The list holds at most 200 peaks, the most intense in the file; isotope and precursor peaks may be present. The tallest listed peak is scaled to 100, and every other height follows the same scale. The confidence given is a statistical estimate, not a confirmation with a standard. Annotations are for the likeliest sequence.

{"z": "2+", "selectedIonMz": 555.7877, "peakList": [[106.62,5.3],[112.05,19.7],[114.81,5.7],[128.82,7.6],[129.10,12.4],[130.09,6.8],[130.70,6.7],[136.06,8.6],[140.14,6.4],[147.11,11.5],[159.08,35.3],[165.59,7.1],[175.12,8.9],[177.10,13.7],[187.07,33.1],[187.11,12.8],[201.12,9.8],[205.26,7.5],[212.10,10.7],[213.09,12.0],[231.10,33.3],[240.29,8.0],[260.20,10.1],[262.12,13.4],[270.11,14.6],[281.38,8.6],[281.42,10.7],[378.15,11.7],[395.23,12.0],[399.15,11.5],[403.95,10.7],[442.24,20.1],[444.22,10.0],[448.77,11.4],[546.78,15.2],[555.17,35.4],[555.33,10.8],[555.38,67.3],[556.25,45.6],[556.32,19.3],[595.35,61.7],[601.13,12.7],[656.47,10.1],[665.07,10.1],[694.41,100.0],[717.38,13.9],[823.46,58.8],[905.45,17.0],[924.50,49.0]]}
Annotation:
147.11 y1 +K
395.23 y3 +TF
595.35 y5 +TV
694.41 y6 +V
823.46 y7 +E
924.50 y8 +T
187.07 b2 +DA
129.10 y1-18
130.09 y1-17
270.11 b3-18
399.15 b4-18
159.08 a2
546.78 prec-18(2+)
201.12 int. VT
213.09 int. TE-18
231.10 int. TE
Ranked matches:
- DATEVTVTFK | 99%
PTMs: none; Formula: C49H79N11O18; Explained intensity: 50%; Backbone bonds with an ion: 6 of 9; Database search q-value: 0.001; From protein: Calx-beta domain-containing protein (A0A913X3T9); Protein positions: 142-151

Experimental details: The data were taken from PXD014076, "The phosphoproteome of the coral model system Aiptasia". In terms of species, the sample is from Exaiptasia diaphana. Experimental condition: material: whole anemones; extract: TiO2 phosphopeptide enrichment after high pH fractionation. The proteins underwent trypsin digestion. Note that fragments of known charge are reported as if singly charged.